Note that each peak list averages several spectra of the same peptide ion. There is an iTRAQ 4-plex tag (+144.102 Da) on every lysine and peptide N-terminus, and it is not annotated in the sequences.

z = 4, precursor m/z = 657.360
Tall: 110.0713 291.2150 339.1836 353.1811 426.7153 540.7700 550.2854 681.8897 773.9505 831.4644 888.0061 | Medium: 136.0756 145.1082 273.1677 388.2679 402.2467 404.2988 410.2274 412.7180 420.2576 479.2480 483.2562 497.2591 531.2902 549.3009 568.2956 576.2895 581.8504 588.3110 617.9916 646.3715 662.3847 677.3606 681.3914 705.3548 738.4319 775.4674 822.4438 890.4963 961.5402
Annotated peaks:
540.7700  b8++
353.1811  b5++
291.2150  y1+
831.4644  y12++
681.8897  y9++
110.0713  H immonium
888.0061  y13++
550.2854  b4-H2O+
773.9505  y11++
426.7153  b6++
568.2956  b4+
576.2895  b9++
705.3548  b5+
738.4319  y10++
662.3847  y4+
420.2576  y2+
549.3009  y3+
581.8504  y7++
775.4674  y5+
961.5402  y14++
617.9916  b14+++
145.1082  cleaved tag
402.2467  y2-H2O+
646.3715  y8++
483.2562  b7++
410.2274  b2+
479.2480  b3-H2O+
588.3110  internal-AEKD
273.1677  b1+
677.3606  a5+
890.4963  y6+
531.2902  y3-H2O+
497.2591  b3+
Sequences that fit: {"QHSAHFLDAIAEKDILEEK": "99%"}
Backbone bonds with an ion: 18 of 18
Protein's organism: Plasmodium falciparum
Order not shown by the fragments: none

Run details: The sample derives from Plasmodium falciparum. Fragmentation was carried out by HCD.